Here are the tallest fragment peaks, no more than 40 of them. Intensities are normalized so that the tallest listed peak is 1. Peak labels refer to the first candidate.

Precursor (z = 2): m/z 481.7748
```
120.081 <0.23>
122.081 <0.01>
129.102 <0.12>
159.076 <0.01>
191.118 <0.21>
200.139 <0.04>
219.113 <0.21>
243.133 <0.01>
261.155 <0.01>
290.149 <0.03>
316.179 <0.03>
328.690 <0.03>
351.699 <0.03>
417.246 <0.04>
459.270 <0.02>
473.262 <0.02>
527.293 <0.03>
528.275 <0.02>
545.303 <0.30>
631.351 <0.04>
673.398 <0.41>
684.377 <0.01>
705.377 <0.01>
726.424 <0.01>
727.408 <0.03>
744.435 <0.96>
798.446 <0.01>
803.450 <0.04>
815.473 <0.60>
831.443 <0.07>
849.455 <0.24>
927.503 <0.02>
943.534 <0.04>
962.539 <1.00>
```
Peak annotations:
y3: 417.246
y4: 545.303
y5: 673.398
y6: 744.435
y7: 815.473
b2: 219.113
b3: 290.149
b7: 831.443
y2-H2O: 243.133
y4-H2O: 527.293
y4-NH3: 528.275
y5-NH3++: 328.690
y6-H2O: 726.424
y6-NH3: 727.408
y7-NH3: 798.446
a2: 191.118
a7: 803.450
parent-NH3++: 473.262
parent: 962.539
internal-AK: 200.139
imm. F: 120.081
Peptide: FAAKQREL - 0.99
Modifications: none
Chemical formula: C43H71N13O12
Theoretical neutral mass: 961.5345 Da
Mass error: +0.6 ppm
Bond coverage: 6 of 7
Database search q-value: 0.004
Source protein: 7-dehydrocholesterol reductase (DHCR7, Q9UBM7)
Position in protein: 255-262
Protein's organism: Homo sapiens
Measured neutral mass: 961.535 Da

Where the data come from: The sample is from Homo sapiens. Experimental condition: strain: CD4.221 HLA-C*03:03 transfectant; material: B cell line cells; treatment: HIV-1 NL4-3 infection; extract: HLA class I-bound peptides (W6/32 immunoprecipitation). These peptides were analyzed without prior protease digestion. Recorded on Orbitrap Fusion Lumos.